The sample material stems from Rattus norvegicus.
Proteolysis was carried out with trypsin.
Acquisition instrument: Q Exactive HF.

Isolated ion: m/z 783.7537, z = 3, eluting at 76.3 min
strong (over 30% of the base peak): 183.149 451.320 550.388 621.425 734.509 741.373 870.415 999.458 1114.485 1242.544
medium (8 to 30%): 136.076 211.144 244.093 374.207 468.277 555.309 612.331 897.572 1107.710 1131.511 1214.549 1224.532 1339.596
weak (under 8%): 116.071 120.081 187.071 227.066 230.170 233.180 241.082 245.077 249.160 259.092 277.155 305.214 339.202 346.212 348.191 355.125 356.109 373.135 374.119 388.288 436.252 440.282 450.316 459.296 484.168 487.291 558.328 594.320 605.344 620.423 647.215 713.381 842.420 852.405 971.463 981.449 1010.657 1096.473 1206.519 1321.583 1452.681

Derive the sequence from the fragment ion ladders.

The neutral mass calculated from the precursor m/z 783.7537 and charge 3+ is 2348.239 Da.

From a start of water plus a proton (19.018), the y ions read from the C-terminal end:
y1 451.320: +432.302 = K(+304.21)
y2 550.388: +99.068 = V
y3 621.425: +71.037 = A
y4 734.509: +113.084 = L/I
y5 897.572: +163.063 = Y
y6 1010.657: +113.085 = L/I
y7 1107.710: +97.053 = P
From the end of the y ladder to the whole peptide (MH+): 1241.54 = an unassigned stretch

b series, read from the N-terminus, beginning at a proton (1.007):
b1 468.277: +467.270 = Y with the terminal +304.21
b2 555.309: +87.032 = S
b3 612.331: +57.022 = G
b4 741.373: +129.042 = E
b5 870.415: +129.042 = E
b6 999.458: +129.043 = E
b7 1114.485: +115.027 = D
b8 1242.544: +128.059 = Q
b9 1339.596: +97.052 = P
b10 1452.681: +113.085 = L/I

The peptide (tmtpro)-YSGEEEDQPIYLAVK(tmtpro) is the match, with a theoretical mass of 2348.240 Da. The masses do not tell L from I, so that choice is not read from the ladders.

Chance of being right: 99%
Explained peaks:
136.076  immonium Y
183.149  int(PI-CO)
187.071  int(GE)
211.144  int(PI)
227.066  int(ED-H2O)
241.082  int(EE-H2O)
244.093  int(DQ)
245.077  int(ED)
249.160  int(IY-CO)
259.092  int(EE)
277.155  int(IY)
305.214  tag ion
339.202  int(QPI)
348.191  int(YLA)
355.125  int(EDQ-H2O)
356.109  int(EED-H2O)
373.135  int(EDQ)
374.119  int(EED)
374.207  int(PIY)
440.282  a(1)
451.320  y(1)
468.277  b(1)
487.291  int(PIYL)
550.388  y(2)
555.309  b(2)
558.328  int(PIYLA)
594.320  b(3)-H2O
612.331  b(3)
621.425  y(3)
713.381  a(4)
734.509  y(4)
741.373  b(4)
842.420  a(5)
852.405  b(5)-H2O
870.415  b(5)
897.572  y(5)
971.463  a(6)
981.449  b(6)-H2O
999.458  b(6)
1010.657  y(6)
1096.473  b(7)-H2O
1107.710  y(7)
1114.485  b(7)
1214.549  a(8)
1224.532  b(8)-H2O
1242.544  b(8)
1321.583  b(9)-H2O
1339.596  b(9)
1452.681  b(10)